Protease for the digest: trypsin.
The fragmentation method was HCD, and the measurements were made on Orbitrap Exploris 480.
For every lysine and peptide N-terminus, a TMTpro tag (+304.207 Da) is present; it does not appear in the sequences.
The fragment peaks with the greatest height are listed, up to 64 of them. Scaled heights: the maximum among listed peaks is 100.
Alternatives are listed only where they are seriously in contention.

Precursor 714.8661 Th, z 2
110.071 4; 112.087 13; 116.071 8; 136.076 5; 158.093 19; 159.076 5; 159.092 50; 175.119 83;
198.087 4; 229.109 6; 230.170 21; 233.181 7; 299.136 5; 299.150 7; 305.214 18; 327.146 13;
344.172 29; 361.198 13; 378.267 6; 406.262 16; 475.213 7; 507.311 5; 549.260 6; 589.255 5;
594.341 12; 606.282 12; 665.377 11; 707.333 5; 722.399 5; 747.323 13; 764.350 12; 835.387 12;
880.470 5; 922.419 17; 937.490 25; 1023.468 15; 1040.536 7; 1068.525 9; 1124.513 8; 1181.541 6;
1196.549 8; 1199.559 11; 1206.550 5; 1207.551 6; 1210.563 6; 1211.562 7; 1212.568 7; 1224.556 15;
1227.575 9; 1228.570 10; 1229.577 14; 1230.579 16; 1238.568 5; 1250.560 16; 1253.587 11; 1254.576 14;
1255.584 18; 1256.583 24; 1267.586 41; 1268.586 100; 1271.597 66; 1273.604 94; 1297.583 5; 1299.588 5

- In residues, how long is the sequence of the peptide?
  Length: 11 residues.

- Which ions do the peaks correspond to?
  - y1+ +R, 175.119
- y2+ +W, 361.198
- y4+ +GM, 549.260
- y5+ +G, 606.282
- y6+ +T, 707.333
- y7+ +G, 764.350
- y8+ +A, 835.387
- y9+ +S, 922.419
- y10+ +T, 1023.468
- b1+ +T, 406.262
- b2+ +T, 507.311
- b3+ +S, 594.341
- b4+ +A, 665.377
- b5+ +G, 722.399
- b7+ +TG, 880.470
- b8+ +G, 937.490
- b9+ +M, 1068.525
- y1-NH3+, 158.093
- y2-NH3+, 344.172
- y3-NH3+, 475.213
- y5-NH3+, 589.255
- y7-NH3+, 747.323
- a1+, 378.267
- a9+, 1040.536
- R-NH3 immonium, 112.087
- W immonium, 159.092
- whole tag, 305.214

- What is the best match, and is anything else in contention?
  {"TTSAGTGGMWR": "firm"}